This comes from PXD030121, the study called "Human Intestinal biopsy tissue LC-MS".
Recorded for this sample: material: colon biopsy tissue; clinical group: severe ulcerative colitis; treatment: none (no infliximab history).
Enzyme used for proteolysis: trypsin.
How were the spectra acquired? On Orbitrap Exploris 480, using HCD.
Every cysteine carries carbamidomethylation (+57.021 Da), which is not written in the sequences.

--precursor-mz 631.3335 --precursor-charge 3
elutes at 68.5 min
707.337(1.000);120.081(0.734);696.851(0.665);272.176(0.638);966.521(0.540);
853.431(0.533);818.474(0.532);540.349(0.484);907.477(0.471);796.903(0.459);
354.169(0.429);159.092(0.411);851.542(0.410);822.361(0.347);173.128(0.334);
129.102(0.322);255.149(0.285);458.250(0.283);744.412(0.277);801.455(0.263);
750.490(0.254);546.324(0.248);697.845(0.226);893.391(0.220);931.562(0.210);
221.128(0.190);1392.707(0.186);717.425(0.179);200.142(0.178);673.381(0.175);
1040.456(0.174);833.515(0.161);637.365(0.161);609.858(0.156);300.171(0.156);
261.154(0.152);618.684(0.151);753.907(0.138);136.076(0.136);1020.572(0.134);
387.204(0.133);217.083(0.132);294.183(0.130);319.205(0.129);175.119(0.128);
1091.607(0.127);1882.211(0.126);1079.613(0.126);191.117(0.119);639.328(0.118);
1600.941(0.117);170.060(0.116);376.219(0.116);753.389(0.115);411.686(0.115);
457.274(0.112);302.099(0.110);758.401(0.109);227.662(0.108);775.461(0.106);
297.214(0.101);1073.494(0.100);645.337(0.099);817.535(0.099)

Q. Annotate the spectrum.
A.
136.076 → imm(Y)
159.092 → imm(W)
175.119 → y1+
272.176 → a2+
300.171 → b2+
302.099 → internal-N[Deamidated]GE
387.204 → b3+
458.250 → y3+
639.328 → y11++
673.381 → y5+
696.851 → y12++
744.412 → y6+
753.389 → y13++
796.903 → y14++
907.477 → y7+
1020.572 → y8+
1091.607 → y9+
1392.707 → y12+

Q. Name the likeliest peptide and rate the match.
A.
#1 WLSIN[Deamidated]GEAIYASKPWR - 0.90

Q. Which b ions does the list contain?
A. b2 and b3.

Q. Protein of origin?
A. Tissue alpha-L-fucosidase (FUCA1, P04066), residues 361 to 376.

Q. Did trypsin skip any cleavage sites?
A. No missed cleavages.